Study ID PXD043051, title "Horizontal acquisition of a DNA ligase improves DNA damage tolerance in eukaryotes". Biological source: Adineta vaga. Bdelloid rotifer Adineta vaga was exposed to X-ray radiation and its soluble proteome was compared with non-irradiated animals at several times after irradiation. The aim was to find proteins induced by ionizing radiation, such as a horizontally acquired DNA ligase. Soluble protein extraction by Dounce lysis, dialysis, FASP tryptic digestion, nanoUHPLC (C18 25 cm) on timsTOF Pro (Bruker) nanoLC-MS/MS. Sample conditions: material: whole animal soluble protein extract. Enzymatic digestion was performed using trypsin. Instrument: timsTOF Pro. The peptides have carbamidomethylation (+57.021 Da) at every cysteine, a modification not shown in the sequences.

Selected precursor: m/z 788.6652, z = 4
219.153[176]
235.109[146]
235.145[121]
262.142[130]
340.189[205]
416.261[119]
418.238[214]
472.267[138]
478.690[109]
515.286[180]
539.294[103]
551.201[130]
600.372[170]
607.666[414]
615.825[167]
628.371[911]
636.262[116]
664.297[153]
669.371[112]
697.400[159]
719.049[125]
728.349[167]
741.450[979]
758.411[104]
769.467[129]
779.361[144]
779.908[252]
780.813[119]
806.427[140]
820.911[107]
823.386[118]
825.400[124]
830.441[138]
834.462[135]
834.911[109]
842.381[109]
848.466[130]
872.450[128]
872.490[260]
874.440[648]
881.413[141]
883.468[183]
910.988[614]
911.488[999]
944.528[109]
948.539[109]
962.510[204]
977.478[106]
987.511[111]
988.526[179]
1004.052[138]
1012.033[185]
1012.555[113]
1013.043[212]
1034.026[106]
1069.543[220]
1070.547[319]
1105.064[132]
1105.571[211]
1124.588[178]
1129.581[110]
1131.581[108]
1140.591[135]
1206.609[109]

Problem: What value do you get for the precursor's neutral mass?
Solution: Neutral mass = 4 × (m/z − 1.00728) = 3150.632 Da.

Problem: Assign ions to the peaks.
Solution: {"y2": 262.142, "y5": 664.297, "y7": 874.440, "y8": 987.511, "y9": 1124.588, "y15++": 910.988, "y15+++": 607.666, "y17++": 1012.033, "y18++": 1069.543, "y19++": 1105.064, "y20++": 1140.591, "b5": 515.286, "b6": 628.371, "b7": 741.450, "b8": 872.490, "b9++": 472.267, "b11": 1129.581, "b12++": 615.825, "y20-H2O++": 1131.581, "b17-H2O++": 883.468, "a6": 600.372, "int. PIE": 340.189, "int. PIEILM": 697.400, "y15++ isotope": 911.488, "y19++ isotope": 1105.571}

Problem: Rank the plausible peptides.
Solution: GKSELIIMAADTTPIEILMHLPLLCEDK - 99%

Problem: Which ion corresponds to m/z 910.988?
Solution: The peak at m/z 910.988 is y15++: the last 15 residues (PIEILMHLPLLCEDK), charge 2+.

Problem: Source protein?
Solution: Homeobox domain-containing protein (EDS130_LOCUS26616, A0A814Y3Q5, Adineta ricciae), residues 50 to 77; it is shared, with other genes numbering 4.

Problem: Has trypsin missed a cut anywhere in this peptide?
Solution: 1, located after K2.

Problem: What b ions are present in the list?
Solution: b5, b6, b7, b8, b9, b11 and b12.